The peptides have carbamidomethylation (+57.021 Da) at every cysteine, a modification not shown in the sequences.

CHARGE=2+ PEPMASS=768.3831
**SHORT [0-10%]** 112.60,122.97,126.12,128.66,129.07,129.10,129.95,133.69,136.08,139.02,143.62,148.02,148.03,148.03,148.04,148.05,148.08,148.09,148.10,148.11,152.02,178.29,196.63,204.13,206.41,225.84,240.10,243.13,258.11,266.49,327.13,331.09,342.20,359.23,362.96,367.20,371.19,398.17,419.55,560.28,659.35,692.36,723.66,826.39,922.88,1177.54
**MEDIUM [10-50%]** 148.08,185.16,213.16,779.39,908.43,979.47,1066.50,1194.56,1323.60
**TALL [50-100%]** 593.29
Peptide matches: unknown
Measured neutral mass: 1534.752 Da

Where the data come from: Cleavage enzyme: trypsin. Acquired on Orbitrap Fusion Lumos. Where isotope peaks gave a fragment's charge, it was converted to its singly charged m/z.